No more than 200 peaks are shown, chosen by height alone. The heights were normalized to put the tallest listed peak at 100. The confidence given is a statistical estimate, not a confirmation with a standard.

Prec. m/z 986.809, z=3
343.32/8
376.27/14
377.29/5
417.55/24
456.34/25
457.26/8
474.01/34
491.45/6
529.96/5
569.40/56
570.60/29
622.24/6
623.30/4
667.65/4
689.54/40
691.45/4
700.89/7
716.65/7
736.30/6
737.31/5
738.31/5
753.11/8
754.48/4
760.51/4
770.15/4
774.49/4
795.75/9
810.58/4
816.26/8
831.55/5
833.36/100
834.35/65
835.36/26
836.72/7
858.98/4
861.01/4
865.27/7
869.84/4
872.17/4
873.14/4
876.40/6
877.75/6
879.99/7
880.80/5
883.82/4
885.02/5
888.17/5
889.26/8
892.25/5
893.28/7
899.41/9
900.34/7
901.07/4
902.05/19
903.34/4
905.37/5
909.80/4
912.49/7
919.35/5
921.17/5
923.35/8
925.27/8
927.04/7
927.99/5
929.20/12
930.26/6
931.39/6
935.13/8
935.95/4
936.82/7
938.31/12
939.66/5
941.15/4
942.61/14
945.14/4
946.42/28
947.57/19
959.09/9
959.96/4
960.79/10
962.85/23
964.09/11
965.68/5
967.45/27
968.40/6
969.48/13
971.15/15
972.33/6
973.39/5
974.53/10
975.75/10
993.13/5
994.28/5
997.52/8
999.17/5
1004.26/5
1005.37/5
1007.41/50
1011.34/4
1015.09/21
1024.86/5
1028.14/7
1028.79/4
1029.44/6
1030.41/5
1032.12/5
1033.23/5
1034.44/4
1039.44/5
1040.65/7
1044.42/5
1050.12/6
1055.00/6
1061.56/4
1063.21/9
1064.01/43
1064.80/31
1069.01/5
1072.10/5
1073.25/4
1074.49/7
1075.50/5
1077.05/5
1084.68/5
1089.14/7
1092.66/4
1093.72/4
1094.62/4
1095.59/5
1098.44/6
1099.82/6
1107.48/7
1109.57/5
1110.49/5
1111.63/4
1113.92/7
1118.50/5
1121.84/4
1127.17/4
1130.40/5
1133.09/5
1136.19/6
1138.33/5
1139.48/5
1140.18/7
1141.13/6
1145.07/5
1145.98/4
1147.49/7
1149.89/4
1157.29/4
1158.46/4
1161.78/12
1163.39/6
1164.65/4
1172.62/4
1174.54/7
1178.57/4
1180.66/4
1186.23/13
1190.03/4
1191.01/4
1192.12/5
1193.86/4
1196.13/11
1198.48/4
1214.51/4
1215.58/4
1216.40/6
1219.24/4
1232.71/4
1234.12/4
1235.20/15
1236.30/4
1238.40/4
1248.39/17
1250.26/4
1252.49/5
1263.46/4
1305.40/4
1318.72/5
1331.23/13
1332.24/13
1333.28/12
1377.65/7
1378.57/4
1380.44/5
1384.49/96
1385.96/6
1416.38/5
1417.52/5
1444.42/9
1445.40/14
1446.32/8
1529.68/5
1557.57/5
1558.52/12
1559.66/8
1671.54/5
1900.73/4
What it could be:
1. [+229.1629]-ILLPSFQDS[+79.9663]EDDDDILPNMDK[+229.1629], 0.80
2. [+229.1629]-ILLPS[+79.9663]FQDSEDDDDILPNMDK[+229.1629], 0.20
Protein: Mis18-binding protein 1 (MIS18BP1, Q6P0N0); Species: Homo sapiens; Precursor neutral mass: 2957.405 Da
Ions assigned (top candidate): b1 (343.32); y1 (376.27); b2 (456.34); b2+i (457.26); y6^2 (474.01); b3 (569.40); y3 (622.24); y4 (736.30); y5 (833.36); y5+i (834.35); y13-H2O^2 (899.41); y6 (946.42); y6+i (947.57); b15^2 (1007.41); b17-H3PO4^2 (1063.21); y8 (1174.54)

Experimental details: Sample from Homo sapiens. The sample: strain: HEK293T; material: cells; extract: phosphopeptide enrichment (Fe-NTA); fraction: 6. Digest: trypsin. Acquisition details: instrument Orbitrap Fusion Lumos, fragmentation CID. Fragment masses are of low resolution, good to about 0.5 m/z.